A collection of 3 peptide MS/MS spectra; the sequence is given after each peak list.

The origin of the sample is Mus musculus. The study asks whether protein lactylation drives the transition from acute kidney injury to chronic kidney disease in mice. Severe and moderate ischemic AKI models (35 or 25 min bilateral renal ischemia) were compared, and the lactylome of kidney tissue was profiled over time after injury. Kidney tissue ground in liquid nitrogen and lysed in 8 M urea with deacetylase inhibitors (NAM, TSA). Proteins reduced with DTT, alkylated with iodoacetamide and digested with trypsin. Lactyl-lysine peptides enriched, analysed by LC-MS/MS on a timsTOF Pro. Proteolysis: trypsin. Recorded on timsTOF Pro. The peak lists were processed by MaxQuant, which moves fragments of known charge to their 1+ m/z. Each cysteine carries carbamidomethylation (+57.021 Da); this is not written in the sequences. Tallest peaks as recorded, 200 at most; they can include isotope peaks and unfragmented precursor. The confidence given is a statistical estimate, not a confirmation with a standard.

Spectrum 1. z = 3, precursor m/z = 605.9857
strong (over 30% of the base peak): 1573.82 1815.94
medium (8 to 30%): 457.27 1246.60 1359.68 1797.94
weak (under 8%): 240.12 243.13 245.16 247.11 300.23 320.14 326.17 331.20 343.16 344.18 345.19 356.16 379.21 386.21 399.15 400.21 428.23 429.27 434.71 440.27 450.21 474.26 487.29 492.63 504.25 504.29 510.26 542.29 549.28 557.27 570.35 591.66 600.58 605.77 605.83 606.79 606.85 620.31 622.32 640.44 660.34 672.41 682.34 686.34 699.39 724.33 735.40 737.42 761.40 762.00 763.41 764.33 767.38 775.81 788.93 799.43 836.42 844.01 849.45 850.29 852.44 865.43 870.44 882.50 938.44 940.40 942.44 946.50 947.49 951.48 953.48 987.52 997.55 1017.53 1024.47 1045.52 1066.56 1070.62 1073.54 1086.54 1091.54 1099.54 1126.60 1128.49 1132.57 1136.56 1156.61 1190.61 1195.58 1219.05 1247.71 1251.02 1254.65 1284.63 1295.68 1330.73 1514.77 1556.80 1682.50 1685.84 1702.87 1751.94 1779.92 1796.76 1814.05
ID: LEK(hib)INDAFLHVM(ox)QR (fairly confident)
Peak assignments: 243.13 b2; 247.11 int. VM(ox); 343.16 int. IND; 344.18 int. EK(hib); 386.21 y3-CH4SO; 400.21 b6^2+; 429.27 a3; 450.21 y3; 457.27 b3; 549.28 y4; 570.35 b4; 686.34 y5; 799.43 b6; 852.44 b7-H2O; 882.50 y7-CH4SO; 946.50 y7; 1017.53 b8; 1132.57 y9; 1246.60 y10; 1295.68 y11-CH4SO; 1359.68 y11; 1556.80 y12-NH3; 1573.82 y12; 1685.84 y13-NH3; 1702.87 y13; 1815.94 parent

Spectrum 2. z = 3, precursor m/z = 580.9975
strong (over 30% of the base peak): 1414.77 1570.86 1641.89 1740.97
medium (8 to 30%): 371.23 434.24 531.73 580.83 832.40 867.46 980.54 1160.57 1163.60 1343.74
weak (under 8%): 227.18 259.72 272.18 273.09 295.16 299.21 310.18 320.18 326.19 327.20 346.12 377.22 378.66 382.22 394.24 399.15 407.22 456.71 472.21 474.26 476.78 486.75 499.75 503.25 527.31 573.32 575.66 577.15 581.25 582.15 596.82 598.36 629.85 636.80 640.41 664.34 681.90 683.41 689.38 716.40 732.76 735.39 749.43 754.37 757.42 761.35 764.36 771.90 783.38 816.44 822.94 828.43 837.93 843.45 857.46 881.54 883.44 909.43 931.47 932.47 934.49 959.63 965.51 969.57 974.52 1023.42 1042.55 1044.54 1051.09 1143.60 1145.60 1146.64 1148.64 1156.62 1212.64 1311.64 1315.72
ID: VAGVAK(lac)VLVAQHDAYK (fairly confident)
Peak assignments: 299.21 a4; 310.18 y2; 327.20 b4; 371.23 int. VAK(lac); 598.36 b6; 716.40 b14^2+; 757.42 y13^2+; 761.35 y6; 832.40 y7; 931.47 y8; 1044.54 y9; 1143.60 y10; 1343.74 y11; 1414.77 y12; 1570.86 y14; 1641.89 y15; 1740.97 parent

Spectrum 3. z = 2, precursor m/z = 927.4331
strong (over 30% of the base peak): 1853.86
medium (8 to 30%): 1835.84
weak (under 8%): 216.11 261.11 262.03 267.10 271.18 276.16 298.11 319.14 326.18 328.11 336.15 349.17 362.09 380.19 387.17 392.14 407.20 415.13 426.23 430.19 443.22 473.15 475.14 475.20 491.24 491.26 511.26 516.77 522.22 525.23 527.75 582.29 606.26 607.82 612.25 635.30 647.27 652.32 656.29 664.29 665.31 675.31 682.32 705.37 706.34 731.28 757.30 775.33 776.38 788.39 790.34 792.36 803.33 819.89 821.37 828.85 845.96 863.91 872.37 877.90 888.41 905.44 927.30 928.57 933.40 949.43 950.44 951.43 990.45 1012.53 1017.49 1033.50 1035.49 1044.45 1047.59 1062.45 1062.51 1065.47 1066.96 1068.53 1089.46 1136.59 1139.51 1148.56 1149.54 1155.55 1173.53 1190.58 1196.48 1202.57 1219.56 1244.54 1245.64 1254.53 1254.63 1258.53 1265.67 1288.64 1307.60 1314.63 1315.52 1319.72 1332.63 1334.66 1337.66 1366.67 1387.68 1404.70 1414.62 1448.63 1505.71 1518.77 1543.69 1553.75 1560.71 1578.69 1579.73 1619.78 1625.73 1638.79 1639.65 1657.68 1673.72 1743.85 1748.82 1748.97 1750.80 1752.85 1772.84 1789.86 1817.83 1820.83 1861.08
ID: QSSM(ox)K(hib)QIQDAIDMEK (fairly confident)
Peak assignments: 276.16 y2; 407.20 y3; 522.22 y4; 635.30 y5; 647.27 b5-NH3; 664.29 b5; 706.34 y6; 775.33 b6-NH3; 776.38 y12^2+; 792.36 b6; 819.89 y13^2+; 821.37 y7; 888.41 b7-NH3; 905.44 b7; 949.43 y8; 1033.50 b8; 1062.51 y9; 1173.53 y10-NH3; 1190.58 y10; 1219.56 b10; 1314.63 b11-H2O; 1332.63 b11; 1387.68 y11-NH3; 1404.70 y11; 1560.71 b13-H2O; 1578.69 b13; 1638.79 y13; 1853.86 parent